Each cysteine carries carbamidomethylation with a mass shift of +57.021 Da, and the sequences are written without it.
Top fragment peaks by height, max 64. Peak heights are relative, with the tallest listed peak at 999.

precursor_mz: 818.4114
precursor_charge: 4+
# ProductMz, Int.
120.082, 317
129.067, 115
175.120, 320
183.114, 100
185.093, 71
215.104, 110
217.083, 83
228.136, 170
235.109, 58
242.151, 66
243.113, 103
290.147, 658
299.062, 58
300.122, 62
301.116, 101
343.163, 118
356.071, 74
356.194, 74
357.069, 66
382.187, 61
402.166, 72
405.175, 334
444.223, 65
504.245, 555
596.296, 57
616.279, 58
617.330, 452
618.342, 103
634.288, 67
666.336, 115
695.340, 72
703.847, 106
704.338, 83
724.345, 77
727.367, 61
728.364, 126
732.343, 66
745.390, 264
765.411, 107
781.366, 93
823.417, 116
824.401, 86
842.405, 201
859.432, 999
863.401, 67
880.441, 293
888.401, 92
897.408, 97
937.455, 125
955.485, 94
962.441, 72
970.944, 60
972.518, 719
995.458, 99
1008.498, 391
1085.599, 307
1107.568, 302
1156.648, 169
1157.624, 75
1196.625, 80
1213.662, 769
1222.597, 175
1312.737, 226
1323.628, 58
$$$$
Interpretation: GAVDPFHVNAVDTTGAGDSFVGALLNQIVDDR (99%)
PTMs: none | Chemical formula: C142H220N40O49 | Calculated monoisotopic mass: 3269.5953 Da | Matched intensity: 83% | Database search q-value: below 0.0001 | Organism: Arabidopsis thaliana | Order not shown by the fragments: G1-A2, P5-H7, T13-F20
Annotated peaks: 175.120: y1 | 290.147: y2 | 405.175: y3 | 504.245: y4 | 617.330: y5 | 745.390: y6 | 859.432: y7 | 972.518: y8 | 1085.599: y9 | 1156.648: y10 | 1213.662: y11 | 1312.737: y12 | 129.067: b2 | 228.136: b3 | 343.163: b4 | 724.345: b7 | 823.417: b8 | 937.455: b9 | 1008.498: b10 | 1107.568: b11 | 1222.597: b12 | 728.364: y6-NH3 | 842.405: y7-NH3 | 955.485: y8-NH3 | 1196.625: y11-NH3 | 765.411: y14-NH3 2+ | 703.847: b14-H2O 2+ | 704.338: b14-NH3 2+ | 897.408: b19-H2O 2+ | 970.944: b20-H2O 2+ | 215.104: int. VD | 217.083: int. DT | 235.109: int. SF | 242.151: int. QI | 243.113: int. NQ | 301.116: int. GAGD | 356.194: int. LNQ | 382.187: int. PFH | 666.336: int. PFHVNA | 120.082: immonium F

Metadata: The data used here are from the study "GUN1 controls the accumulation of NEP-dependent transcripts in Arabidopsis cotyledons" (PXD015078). Sample from Arabidopsis thaliana. The sample: strain: Col-0; genotype: wild type; material: seedlings (cotyledons); treatment: lincomycin; time: 6 days after sowing; extract: soluble protein fraction. Digestion was done with trypsin. Instrument used: Q Exactive.